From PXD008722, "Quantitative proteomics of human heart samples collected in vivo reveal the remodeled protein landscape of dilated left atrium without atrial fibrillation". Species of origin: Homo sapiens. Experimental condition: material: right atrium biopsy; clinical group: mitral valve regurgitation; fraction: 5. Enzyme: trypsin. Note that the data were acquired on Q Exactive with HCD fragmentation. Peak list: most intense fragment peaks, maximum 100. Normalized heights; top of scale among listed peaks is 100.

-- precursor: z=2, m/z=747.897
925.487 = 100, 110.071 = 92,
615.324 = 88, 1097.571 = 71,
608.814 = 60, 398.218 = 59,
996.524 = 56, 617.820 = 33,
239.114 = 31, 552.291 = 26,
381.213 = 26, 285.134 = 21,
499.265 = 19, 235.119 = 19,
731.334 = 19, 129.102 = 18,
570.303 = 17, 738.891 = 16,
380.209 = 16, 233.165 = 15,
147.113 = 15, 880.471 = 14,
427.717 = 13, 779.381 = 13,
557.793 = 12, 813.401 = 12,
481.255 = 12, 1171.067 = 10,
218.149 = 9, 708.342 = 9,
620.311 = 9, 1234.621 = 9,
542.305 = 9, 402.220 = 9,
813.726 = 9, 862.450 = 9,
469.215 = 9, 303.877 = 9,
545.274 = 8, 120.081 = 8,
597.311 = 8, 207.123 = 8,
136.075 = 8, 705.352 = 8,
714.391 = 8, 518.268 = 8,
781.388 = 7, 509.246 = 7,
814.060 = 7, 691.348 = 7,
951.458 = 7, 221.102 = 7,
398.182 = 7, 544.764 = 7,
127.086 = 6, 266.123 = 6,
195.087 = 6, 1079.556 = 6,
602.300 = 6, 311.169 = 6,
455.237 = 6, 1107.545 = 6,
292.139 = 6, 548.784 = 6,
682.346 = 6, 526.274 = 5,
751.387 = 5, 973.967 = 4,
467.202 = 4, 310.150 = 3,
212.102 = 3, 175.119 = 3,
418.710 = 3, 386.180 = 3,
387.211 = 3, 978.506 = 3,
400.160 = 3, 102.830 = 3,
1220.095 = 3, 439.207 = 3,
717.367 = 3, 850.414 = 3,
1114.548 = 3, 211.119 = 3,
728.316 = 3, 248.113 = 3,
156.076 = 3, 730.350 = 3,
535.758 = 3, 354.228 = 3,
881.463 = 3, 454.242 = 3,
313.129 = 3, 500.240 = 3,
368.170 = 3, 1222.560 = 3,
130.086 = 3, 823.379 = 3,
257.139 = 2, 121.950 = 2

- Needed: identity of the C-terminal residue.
  Lysine [K].

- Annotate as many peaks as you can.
  y1 +K (147.113), y2 +A (218.149), y3 +Y (381.213), y4 +H (518.268), y5 +P (615.324), y6 +V (714.391), y8 +PN (925.487), y9 +A (996.524), y10 +T (1097.571), y11 +H (1234.621), y11^2+ (617.820), y12^2+ +F (691.348), b3 +LFH (398.218), b4 +T (499.265), b5 +A (570.303), b8 +PNV (880.471), b10^2+ +PH (557.793), y1-H2O (129.102), y1-NH3 (130.086), y10-H2O (1079.556), y11-H2O^2+ (608.814), y12-H2O^2+ (682.346), b3-H2O (380.209), b4-H2O (481.255), b5-H2O (552.291), b8-H2O (862.450), b10-H2O^2+ (548.784), a2 (233.165), a5 (542.305), prec-H2O^2+ (738.891), internal PH-CO (207.123), internal HT-CO (211.119), internal PN (212.102), internal HT-H2O (221.102), internal PH (235.119), internal HT (239.114), internal FH-CO (257.139), internal FH (285.134), internal HTA-H2O (292.139), internal HTA (310.150), internal PNV (311.169), internal FHT-H2O (368.170), internal FHT (386.180), internal PHY (398.182), internal PHYA (469.215), internal PNVPHY (708.342), immonium H (110.071), immonium F (120.081), immonium Y (136.075)

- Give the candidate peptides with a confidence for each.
  LFHTAPNVPHYAK
How sure: firm

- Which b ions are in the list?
  b3, b4, b5, b8 and b10.

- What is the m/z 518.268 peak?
  m/z 518.268 corresponds to y4, i.e. the last 4 residues (HYAK), charge 1+.